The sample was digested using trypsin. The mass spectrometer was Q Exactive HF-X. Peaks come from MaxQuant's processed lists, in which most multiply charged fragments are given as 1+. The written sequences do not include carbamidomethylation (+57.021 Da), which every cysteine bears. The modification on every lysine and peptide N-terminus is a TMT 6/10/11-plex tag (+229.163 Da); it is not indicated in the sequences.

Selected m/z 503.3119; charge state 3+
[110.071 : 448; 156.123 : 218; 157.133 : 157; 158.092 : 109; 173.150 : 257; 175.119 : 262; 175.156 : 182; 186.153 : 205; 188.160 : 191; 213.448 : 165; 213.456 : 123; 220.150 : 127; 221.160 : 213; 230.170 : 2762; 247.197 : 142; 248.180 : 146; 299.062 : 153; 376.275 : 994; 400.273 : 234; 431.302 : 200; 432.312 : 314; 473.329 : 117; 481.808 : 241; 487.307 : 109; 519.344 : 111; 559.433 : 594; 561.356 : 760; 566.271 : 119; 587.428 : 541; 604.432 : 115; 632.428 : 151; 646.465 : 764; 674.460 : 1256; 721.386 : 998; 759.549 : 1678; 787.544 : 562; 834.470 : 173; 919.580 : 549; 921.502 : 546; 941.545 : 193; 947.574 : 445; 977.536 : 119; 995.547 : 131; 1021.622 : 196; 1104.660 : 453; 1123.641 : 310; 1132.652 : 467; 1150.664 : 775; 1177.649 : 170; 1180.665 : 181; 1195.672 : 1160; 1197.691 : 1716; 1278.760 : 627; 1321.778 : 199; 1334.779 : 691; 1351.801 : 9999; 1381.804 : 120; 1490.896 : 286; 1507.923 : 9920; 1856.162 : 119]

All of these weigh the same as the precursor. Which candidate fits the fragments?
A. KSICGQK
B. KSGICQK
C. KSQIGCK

A (KSICGQK).

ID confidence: near certain
Assigned peaks: 376.275 -> y1 +K, 561.356 -> y3 +GQ, 721.386 -> y4 +C, 834.470 -> y5 +I, 921.502 -> y6 +S, 587.428 -> b1 +K, 674.460 -> b2 +S, 787.544 -> b3 +I, 947.574 -> b4 +C, 1132.652 -> b6 +GQ, 487.307 -> y2-NH3, 559.433 -> a1, 646.465 -> a2, 759.549 -> a3, 919.580 -> a4, 1104.660 -> a6, 1507.923 -> p, 230.170 -> intact tag